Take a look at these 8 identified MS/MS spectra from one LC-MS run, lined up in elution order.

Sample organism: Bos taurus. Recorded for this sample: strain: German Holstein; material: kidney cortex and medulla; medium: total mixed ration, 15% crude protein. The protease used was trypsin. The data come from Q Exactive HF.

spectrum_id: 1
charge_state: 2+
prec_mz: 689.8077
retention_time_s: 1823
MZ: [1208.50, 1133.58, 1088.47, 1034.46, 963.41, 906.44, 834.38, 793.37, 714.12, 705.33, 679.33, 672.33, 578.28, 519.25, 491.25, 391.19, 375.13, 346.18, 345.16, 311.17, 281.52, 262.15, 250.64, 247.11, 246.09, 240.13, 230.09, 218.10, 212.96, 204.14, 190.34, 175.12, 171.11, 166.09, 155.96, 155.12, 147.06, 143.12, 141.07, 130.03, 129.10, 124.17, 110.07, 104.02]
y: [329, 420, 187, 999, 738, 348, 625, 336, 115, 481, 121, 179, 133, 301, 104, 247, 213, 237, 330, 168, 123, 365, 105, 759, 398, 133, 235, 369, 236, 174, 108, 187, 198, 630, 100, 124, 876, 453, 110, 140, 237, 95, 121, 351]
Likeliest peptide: VAC(+71.04)AEEWQESR (almost certain, 99%)
Mods: propionamide on C3 | Chemical formula: C57H87N17O21S | Error: +1.8 ppm | Share of listed intensity explained: 41% | Bonds covered: 9 of 10 | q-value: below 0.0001
Identified fragments: 175.12 y1 | 262.15 y2 | 391.19 y3 | 519.25 y4 | 705.33 y5 | 834.38 y6 | 963.41 y7 | 1034.46 y8 | 1208.50 y9 | 171.11 b2 | 345.16 b3 | 143.12 a2 | 375.13 internal-C(+71.04)AE
Likely interfering peptide: VM(+15.99)VQINTSGEASK, charge 2, m/z 690.35; its peaks: 247.11 b2 | 346.18 b3 | 491.25 y5 | 578.28 y6 | 679.33 y7 | 793.37 y8 | 1133.58 y11

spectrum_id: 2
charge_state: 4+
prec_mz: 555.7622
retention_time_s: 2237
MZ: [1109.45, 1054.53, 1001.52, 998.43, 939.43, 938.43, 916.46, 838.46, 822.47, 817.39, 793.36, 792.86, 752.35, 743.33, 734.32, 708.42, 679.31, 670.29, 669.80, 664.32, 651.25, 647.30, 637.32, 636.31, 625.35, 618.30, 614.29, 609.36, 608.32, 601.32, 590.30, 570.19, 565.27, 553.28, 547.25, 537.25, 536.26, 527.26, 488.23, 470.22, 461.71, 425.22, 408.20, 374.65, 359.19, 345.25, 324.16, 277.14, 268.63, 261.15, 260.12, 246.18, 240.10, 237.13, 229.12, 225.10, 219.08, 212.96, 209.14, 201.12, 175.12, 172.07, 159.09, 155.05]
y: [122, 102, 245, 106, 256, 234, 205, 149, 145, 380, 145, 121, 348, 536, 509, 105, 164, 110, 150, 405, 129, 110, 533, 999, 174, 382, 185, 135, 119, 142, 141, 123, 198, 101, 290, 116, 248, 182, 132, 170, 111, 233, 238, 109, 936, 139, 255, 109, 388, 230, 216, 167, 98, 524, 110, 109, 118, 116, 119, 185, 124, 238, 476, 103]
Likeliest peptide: VHSPSGAVEEC(+71.04)HVSELEPDK (almost certain, 99%)
Mods: propionamide on C11 | Chemical formula: C93H146N26O35S | Error: +1.5 ppm | Share of listed intensity explained: 49% | Bonds covered: 12 of 19 | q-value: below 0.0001
Identified fragments: 359.19 y3 | 488.23 y4 | 601.32 y5 | 817.39 y7 | 916.46 y8 | 527.26 y9^2 | 614.29 y10^2 | 743.33 y12^2 | 792.86 y13^2 | 237.13 b2 | 324.16 b3 | 565.27 b6 | 636.31 b7 | 470.22 y4-H2O | 669.80 y11-H2O^2 | 670.29 y11-NH3^2 | 734.32 y12-H2O^2 | 547.25 b6-H2O | 618.30 b7-H2O | 209.14 a2 | 201.12 internal-VE-CO | 225.10 internal-HS | 229.12 internal-VE | 570.19 internal-EEC(+71.04)H | 793.36 y13^2+i

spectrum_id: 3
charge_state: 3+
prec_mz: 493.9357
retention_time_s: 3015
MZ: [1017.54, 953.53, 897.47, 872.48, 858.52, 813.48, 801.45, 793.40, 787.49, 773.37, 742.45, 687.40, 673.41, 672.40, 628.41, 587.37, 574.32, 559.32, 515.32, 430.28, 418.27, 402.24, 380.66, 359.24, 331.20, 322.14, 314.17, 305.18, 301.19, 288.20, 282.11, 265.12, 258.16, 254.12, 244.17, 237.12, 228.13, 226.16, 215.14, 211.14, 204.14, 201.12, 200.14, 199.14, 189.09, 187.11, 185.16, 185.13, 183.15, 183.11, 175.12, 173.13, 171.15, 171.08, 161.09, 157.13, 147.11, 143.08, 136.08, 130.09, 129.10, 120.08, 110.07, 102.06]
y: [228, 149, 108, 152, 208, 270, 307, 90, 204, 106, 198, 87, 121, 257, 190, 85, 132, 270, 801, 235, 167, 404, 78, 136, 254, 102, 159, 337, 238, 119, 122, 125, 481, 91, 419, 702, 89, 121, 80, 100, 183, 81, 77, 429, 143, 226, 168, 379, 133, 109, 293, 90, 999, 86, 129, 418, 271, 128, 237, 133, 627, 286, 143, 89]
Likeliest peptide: VVTYGM(+15.99)ANLLTGPK (almost certain, 99%)
Mods: oxidation on M6 | Chemical formula: C66H110N16O20S | Error: +3.4 ppm | Share of listed intensity explained: 43% | Bonds covered: 10 of 13 | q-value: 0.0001
Identified fragments: 147.11 y1 | 244.17 y2 | 301.19 y3 | 402.24 y4 | 515.32 y5 | 258.16 y5^2 | 628.41 y6 | 742.45 y7 | 813.48 y8 | 1017.54 y10 | 199.14 b2 | 129.10 y1-H2O | 130.09 y1-NH3 | 226.16 y2-H2O | 171.15 a2 | 322.14 internal-TYG | 136.08 immonium Y
Likely interfering peptide: LAELEAALR, charge 2, m/z 493.29; its peaks: 175.12 y1 | 185.13 b2 | 288.20 y2 | 314.17 b3 | 359.24 y3 | 430.28 y4 | 559.32 y5 | 672.40 y6 | 801.45 y7 | 872.48 y8

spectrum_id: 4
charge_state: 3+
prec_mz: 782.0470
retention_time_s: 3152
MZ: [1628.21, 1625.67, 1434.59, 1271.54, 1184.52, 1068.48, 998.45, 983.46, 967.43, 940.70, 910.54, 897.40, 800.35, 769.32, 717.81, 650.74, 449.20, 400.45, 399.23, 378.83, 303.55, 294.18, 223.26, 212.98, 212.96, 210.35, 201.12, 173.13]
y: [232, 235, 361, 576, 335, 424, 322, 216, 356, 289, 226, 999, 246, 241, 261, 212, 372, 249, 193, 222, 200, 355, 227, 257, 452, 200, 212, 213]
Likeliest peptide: APTVETVVLYSGETPSEHDQGK (highly likely, 90%)
Mods: none | Chemical formula: C101H158N26O38 | Error: -1.6 ppm | Share of listed intensity explained: 42% | Bonds covered: 6 of 21 | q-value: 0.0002
Identified fragments: 800.35 y7 | 897.40 y8 | 449.20 y8^2 | 998.45 y9 | 1184.52 y11 | 1271.54 y12 | 1434.59 y13 | 717.81 y13^2 | 201.12 internal-TV

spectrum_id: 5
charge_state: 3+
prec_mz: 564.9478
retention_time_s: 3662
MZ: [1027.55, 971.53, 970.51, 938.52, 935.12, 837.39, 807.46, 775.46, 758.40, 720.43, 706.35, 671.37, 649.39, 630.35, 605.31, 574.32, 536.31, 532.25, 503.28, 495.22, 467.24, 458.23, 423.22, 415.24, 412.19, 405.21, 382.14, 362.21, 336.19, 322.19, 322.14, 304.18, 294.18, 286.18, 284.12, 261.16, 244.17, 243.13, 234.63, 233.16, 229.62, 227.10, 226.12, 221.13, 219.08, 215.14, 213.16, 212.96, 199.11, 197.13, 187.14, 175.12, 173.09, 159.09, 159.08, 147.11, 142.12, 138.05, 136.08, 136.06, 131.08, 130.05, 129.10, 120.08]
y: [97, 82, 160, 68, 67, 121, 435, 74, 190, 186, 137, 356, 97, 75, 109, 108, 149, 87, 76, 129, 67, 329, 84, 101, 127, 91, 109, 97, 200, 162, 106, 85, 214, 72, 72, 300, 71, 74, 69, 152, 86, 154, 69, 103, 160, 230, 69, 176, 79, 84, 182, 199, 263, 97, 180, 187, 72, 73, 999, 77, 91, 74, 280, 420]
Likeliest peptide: LTITSNPEMTFPGER (almost certain, 99%)
Mods: none | Chemical formula: C73H117N19O25S | Error: +1.6 ppm | Share of listed intensity explained: 22% | Bonds covered: 7 of 14 | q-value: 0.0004
Identified fragments: 175.12 y1 | 458.23 y4 | 229.62 y4^2 | 605.31 y5 | 706.35 y6 | 837.39 y7 | 532.25 y9^2 | 215.14 b2 | 630.35 b6 | 197.13 b2-H2O | 187.14 a2 | 284.12 internal-PGE | 120.08 immonium F

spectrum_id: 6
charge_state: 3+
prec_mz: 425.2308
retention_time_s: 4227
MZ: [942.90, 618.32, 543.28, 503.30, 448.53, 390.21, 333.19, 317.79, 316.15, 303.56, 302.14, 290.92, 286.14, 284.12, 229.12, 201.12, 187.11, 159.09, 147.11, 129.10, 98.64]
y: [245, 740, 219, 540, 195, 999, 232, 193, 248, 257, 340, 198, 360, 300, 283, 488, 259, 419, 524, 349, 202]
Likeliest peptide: VSDLAGLDIGWK (almost certain, 99%)
Mods: none | Chemical formula: C58H92N14O18 | Error: -0.7 ppm | Share of listed intensity explained: 83% | Bonds covered: 8 of 11 | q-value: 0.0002
Identified fragments: 147.11 y1 | 333.19 y2 | 390.21 y3 | 503.30 y4 | 618.32 y5 | 187.11 b2 | 302.14 b3 | 543.28 b6 | 129.10 y1-H2O | 284.12 b3-H2O | 201.12 internal-DL-CO | 229.12 internal-DL | 286.14 internal-GLD | 316.15 internal-SDL | 159.09 immonium W

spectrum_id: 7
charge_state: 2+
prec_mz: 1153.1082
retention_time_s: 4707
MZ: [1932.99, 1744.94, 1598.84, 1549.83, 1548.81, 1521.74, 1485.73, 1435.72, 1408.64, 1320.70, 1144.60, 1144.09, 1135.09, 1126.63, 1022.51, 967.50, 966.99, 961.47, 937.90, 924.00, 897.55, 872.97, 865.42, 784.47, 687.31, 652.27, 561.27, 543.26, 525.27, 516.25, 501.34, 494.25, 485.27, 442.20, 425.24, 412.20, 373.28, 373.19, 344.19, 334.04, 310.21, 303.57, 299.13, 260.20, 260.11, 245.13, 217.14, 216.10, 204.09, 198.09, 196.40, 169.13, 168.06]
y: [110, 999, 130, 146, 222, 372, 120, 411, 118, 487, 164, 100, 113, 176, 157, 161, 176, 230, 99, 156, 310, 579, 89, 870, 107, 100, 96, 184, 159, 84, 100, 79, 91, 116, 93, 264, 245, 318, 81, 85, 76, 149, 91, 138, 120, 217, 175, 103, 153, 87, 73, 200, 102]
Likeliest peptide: LMQSTPVIDGHNDLPWQLLK (almost certain, 99%)
Mods: none | Chemical formula: C104H165N27O30S | Error: +3.6 ppm | Share of listed intensity explained: 73% | Bonds covered: 12 of 19 | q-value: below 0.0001
Identified fragments: 260.20 y2 | 373.28 y3 | 501.34 y4 | 784.47 y6 | 897.55 y7 | 1126.63 y9 | 1320.70 y11 | 1435.72 y12 | 1548.81 y13 | 1744.94 y15 | 872.97 y15^2 | 1932.99 y17 | 245.13 b2 | 373.19 b3 | 561.27 b5 | 1408.64 b13 | 1521.74 b14 | 1022.51 y18-NH3^2 | 442.20 b4-H2O | 543.26 b5-H2O | 967.50 b9-H2O | 217.14 a2 | 1144.09 precursor-H2O^2 | 1144.60 precursor-NH3^2 | 198.09 internal-QS-H2O | 216.10 internal-QS | 260.11 internal-MQ | 310.21 internal-PVI | 412.20 internal-PWQ | 425.24 internal-PVID

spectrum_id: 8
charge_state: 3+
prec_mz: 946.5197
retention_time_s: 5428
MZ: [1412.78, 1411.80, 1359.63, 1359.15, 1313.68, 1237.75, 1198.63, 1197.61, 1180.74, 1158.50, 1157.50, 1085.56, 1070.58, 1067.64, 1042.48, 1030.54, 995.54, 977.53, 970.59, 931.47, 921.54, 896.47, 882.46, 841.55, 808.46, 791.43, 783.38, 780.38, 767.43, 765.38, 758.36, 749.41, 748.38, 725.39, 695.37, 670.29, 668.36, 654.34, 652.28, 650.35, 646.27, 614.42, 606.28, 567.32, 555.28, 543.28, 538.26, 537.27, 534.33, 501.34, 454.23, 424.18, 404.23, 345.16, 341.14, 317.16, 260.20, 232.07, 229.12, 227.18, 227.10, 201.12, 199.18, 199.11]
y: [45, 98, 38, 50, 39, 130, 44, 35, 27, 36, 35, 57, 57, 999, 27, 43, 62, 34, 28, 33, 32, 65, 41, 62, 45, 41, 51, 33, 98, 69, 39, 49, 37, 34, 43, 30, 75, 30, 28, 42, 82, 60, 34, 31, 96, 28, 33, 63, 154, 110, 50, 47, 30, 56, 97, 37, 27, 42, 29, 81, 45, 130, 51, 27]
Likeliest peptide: DIPDGATILVGGFGLC(+71.04)GIPENLIGALLK (almost certain, 99%)
Mods: propionamide on C16 | Chemical formula: C129H213N31O38S | Error: -1.3 ppm | Share of listed intensity explained: 64% | Bonds covered: 14 of 27 | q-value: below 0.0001
Identified fragments: 260.20 y2 | 501.34 y5 | 614.42 y6 | 841.55 y8 | 970.59 y9 | 1067.64 y10 | 534.33 y10^2 | 1180.74 y11 | 1237.75 y12 | 1411.80 y13 | 229.12 b2 | 783.38 b8 | 896.47 b9 | 995.54 b10 | 1313.68 b14 | 765.38 b8-H2O | 977.53 b10-H2O | 201.12 a2 | 199.11 internal-PE-CO | 199.18 internal-IL-CO | 227.10 internal-PE | 227.18 internal-IL | 232.07 internal-C(+71.04)G | 341.14 internal-PEN | 345.16 internal-GLC(+71.04) | 454.23 internal-IPEN | 555.28 internal-PDGATI | 567.32 internal-PENLI